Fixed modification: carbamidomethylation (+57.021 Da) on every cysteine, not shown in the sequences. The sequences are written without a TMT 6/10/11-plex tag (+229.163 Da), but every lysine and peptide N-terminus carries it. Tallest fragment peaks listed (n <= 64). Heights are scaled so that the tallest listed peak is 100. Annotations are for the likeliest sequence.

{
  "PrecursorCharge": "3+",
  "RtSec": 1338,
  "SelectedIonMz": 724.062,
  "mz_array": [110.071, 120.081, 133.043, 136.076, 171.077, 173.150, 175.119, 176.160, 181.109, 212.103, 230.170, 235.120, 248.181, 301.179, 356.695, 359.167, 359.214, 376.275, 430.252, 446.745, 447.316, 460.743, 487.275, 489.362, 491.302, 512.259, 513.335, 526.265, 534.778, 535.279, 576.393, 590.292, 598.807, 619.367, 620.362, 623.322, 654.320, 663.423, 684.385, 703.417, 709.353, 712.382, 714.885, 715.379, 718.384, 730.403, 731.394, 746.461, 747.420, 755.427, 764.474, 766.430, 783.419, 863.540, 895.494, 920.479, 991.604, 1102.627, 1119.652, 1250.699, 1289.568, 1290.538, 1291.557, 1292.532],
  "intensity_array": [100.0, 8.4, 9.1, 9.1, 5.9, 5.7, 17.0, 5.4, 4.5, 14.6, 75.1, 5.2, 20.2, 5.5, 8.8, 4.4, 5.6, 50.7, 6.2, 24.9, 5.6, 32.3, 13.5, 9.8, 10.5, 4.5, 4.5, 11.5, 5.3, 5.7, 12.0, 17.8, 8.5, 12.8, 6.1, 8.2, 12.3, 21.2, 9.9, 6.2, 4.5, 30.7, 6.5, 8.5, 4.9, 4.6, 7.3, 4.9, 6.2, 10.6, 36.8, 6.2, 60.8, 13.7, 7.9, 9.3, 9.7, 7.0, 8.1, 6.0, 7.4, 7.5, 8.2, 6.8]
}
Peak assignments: 110.07 -> Imm-H, 230.17 -> whole tag, 359.21 -> b1, 376.28 -> y1, 430.25 -> b2, 460.74 -> b7++, 487.28 -> b3, 489.36 -> y2, 526.27 -> b8++, 576.39 -> y3, 590.29 -> b9++, 654.32 -> b10++, 663.42 -> y4, 684.39 -> a5, 712.38 -> b5, 718.38 -> p-NH3+++, 746.46 -> y5-H2O, 755.43 -> a6, 764.47 -> y5, 783.42 -> b6, 863.54 -> y6, 920.48 -> b7, 991.60 -> y7, 1102.63 -> y8-NH3, 1119.65 -> y8, 1250.70 -> y9
Peptide call: EAGPQAHMQQVTSSLK (prob. 99%)
Elemental formula: C87[13C]8H158N24[15N]2O29S | Theoretical neutral mass: 2169.1618 Da | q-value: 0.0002 | Protein: Fibroblast growth factor-binding protein 2 (FGFBP2, Q9BYJ0) | Species: Homo sapiens

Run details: Derived from Homo sapiens. The digesting enzyme was trypsin. Acquired on Orbitrap Exploris 480 with HCD.